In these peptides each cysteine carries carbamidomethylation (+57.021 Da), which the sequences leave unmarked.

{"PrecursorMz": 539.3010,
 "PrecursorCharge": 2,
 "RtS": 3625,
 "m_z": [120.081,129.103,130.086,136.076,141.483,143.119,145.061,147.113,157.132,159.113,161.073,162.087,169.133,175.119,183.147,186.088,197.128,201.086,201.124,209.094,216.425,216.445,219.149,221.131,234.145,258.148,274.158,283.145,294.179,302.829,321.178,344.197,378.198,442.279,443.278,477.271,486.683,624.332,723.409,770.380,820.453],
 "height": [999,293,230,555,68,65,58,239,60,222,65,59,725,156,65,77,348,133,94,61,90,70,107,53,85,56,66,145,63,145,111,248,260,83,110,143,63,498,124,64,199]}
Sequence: SGIPVFVGSSK (prob. 0.99)
Modified residues: none
Formula: C49H80N12O15
Monoisotopic mass: 1076.5866 Da
Precursor mass error: +0.8 ppm
Intensity explained: 63%
Bonds covered: 9 of 10
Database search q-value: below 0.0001
Source protein: Aspartokinase (lysC, B4EYR9)
Location: 278-288
Organism: Proteus mirabilis
Precursor neutral mass: 1076.587 Da
Residues the ladder does not order: S1-G2
Labelled peaks: y1 147.113 | y2 234.145 | y3 321.178 | y4 378.198 | y5 477.271 | y6 624.332 | y7 723.409 | y8 820.453 | b2 145.061 | b3 258.148 | y1-H2O 129.103 | y1-NH3 130.086 | int(PV-CO) 169.133 | int(PV) 197.128 | int(PVF) 344.197 | imm F 120.081

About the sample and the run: The study covers Candida albicans and Proteus mirabilis HI4320. Experimental condition: strain: HI4320; medium: KBM cell culture medium; treatment: none (unconditioned medium); time: 5 h. The peptides come from proteins digested with trypsin. The mass spectrometer used for acquisition was Q Exactive HF.